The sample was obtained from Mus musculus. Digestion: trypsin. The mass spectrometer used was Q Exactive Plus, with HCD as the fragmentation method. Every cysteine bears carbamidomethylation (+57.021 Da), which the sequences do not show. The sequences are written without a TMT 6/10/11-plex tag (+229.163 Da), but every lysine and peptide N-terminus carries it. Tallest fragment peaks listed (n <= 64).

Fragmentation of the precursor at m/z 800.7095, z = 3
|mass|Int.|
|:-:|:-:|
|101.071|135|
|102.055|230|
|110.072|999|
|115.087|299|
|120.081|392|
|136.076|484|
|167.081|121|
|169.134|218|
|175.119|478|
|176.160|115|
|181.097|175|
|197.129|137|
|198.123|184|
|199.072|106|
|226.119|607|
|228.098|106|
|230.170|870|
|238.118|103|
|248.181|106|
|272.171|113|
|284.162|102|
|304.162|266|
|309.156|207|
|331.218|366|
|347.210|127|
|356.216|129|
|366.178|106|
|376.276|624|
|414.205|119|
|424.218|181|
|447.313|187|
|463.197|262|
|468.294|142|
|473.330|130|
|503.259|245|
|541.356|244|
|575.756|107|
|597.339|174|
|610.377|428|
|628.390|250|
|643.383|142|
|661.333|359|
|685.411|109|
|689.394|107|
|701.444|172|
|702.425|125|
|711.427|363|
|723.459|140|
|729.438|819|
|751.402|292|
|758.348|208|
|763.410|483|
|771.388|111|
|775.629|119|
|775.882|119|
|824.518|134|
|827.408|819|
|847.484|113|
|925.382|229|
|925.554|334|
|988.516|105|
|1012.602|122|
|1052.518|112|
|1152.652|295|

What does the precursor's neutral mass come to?
The m/z less the proton mass (1.00728), all multiplied by 3, is 2399.107 Da.

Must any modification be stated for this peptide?
Yes, it has phosphorylation on T10, phosphorylation on S14 and oxidation on M16.

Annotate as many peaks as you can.
y1	175.119
y2	304.162
y5	661.333
y7	925.382
y7 2+	463.197
y9 2+	575.756
b1	331.218
b3	541.356
b4	628.390
b5	729.438
b7	925.554
b8	1012.602
y5-CH4SO	597.339
y7-H3PO4	827.408
y7-H3PO4 2+	414.205
y9-H3PO4	1052.518
b4-H2O	610.377
b5-H2O	711.427
b10-H3PO4	1152.652
a5	701.444
int(PVS)	284.162
immonium Q	101.071
immonium E	102.055
whole tag	230.170

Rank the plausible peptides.
TPISTPVSGT[+79.9663]PQPS[+79.9663]PM[+15.9949]IER, fairly confident, 85% or TPISTPVS[+79.9663]GTPQPS[+79.9663]PM[+15.9949]IER, doubtful, 15%

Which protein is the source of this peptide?
BAR/IMD domain-containing adapter protein 2-like 1 (Baiap2l1, Q9DBJ3), residues 248 to 266.

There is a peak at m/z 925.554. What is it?
The peak at m/z 925.554 belongs to b7, i.e. the first 7 residues (TPISTPV), charge 1+.